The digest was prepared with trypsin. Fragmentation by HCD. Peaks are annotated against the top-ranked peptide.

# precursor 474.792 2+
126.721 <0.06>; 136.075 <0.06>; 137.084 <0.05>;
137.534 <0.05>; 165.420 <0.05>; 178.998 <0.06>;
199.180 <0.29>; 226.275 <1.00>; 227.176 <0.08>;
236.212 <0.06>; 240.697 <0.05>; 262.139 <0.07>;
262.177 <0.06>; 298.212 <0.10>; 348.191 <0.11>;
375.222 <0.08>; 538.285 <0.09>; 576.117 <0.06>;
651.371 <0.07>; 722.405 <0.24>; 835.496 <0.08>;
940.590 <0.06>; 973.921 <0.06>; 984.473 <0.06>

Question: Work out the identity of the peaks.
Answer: Y immonium 136.075; a2 199.180; b2 227.176; y2 262.139; b3 298.212; ALY internal 348.191; y3 375.222; y4 538.285; y5 651.371; y6 722.405; y7 835.496

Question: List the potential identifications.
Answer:
- LLALYLDK, probability 0.99